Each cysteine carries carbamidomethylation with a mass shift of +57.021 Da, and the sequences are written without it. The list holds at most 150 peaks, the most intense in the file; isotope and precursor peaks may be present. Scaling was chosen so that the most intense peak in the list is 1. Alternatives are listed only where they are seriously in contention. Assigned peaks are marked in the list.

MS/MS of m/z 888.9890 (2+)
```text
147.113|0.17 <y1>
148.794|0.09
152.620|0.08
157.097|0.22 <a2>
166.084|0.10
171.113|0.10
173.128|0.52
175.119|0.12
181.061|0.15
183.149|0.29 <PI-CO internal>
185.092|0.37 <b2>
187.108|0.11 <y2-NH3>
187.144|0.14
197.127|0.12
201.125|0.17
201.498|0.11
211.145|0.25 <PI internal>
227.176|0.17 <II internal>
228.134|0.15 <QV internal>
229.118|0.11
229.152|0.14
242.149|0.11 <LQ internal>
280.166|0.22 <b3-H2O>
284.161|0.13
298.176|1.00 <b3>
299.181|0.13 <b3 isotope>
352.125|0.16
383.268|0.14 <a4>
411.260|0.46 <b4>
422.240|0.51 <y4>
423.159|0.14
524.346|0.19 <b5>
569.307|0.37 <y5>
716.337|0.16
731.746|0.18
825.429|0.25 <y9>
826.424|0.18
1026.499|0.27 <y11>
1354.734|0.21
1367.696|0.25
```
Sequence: SPIILQVSNGGAAFFAGK
Probability: 99%
PTMs: none | Chemical formula: C82H129N21O23 | Monoisotopic mass: 1775.9570 Da | Intensity explained: 62% | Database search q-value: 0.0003 | From protein: Fructose-bisphosphate aldolase (MMYC01_201349, G0Z837) | Species: Madurella mycetomatis | Measured neutral mass: 1775.963 Da

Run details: The sample under study is from Madurella mycetomatis. Recorded for this sample: strain: MM55; material: mycelia; treatment: iron limitation; time: 7 days; medium: iron-deplete yeast nitrogen base with glucose and glutamine, pH 6.5; extract: SDS lysate, FASP tryptic digest. The digest was prepared with trypsin. Fragmentation was carried out by HCD, with Q Exactive as the instrument.